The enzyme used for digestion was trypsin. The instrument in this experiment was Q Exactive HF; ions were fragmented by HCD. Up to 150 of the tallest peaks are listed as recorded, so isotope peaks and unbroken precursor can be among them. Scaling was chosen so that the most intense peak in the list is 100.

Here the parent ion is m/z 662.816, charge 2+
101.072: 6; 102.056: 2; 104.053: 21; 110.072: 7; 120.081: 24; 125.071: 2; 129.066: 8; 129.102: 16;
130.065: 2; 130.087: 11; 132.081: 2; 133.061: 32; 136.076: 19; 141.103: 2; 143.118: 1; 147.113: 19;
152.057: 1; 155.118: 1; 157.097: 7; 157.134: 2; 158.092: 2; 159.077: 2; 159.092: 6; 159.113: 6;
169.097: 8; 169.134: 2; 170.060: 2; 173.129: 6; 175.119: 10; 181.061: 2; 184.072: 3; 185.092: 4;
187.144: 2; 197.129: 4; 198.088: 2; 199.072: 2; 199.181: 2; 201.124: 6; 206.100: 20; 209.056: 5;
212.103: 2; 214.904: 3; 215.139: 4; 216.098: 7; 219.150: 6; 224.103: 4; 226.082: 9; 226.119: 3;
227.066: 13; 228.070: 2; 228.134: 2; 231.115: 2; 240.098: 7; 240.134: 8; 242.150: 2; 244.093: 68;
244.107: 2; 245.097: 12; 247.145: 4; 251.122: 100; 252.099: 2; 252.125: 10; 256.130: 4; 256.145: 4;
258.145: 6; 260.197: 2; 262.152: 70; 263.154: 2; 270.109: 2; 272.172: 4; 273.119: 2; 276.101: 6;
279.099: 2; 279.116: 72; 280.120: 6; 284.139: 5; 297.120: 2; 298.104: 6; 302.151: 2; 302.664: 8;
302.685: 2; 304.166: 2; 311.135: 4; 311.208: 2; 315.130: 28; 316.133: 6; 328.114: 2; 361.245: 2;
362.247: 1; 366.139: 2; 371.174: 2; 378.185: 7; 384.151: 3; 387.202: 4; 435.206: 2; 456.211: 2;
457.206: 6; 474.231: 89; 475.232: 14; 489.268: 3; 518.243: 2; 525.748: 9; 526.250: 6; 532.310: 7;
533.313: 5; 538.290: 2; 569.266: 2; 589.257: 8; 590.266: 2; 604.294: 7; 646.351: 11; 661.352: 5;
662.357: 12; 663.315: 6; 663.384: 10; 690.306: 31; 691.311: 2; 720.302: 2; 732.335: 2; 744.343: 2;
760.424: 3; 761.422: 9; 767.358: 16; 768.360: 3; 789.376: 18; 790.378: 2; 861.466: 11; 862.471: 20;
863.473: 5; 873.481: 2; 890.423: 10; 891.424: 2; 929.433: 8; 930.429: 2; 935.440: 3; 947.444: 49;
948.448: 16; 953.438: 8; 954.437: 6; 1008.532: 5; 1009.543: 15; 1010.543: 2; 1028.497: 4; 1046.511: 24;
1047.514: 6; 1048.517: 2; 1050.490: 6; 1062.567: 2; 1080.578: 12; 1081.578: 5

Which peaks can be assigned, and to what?
- 175.119: y1
- 262.152: y2
- 474.231: y4
- 589.257: y5
- 690.306: y6
- 789.376: y7
- 890.423: y8
- 947.444: y9
- 1046.511: y10
- 279.116: b2
- 378.185: b3
- 435.206: b4
- 158.092: y1-NH3
- 457.206: y4-NH3
- 929.433: y9-H2O
- 1028.497: y10-H2O
- 518.243: b5-H2O
- 251.122: a2
- 129.102: internal-VG-CO
- 157.097: internal-VG
- 159.077: internal-GT
- 173.129: internal-TV-CO
- 201.124: internal-TV
- 219.150: internal-FV-CO
- 240.134: internal-VGT-H2O
- 247.145: internal-FV
- 258.145: internal-VGT
- 304.166: internal-FVG
- 328.114: internal-DPD
- 104.053: imm M
- 120.081: imm F
- 252.125: a2 13C
- 263.154: y2 13C
- 280.120: b2 13C
- 475.232: y4 13C
- 691.311: y6 13C
- 790.378: y7 13C
- 891.424: y8 13C
- 930.429: y9-H2O 13C
- 948.448: y9 13C
- 1047.514: y10 13C
- 1048.517: y10 13C2

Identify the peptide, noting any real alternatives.
MFVGTVTDPDSR 99%

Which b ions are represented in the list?
b2, b3 and b4.

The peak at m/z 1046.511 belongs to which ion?
The peak at m/z 1046.511 is the ion y10, which here means the last 10 residues (VGTVTDPDSR), charge 1+.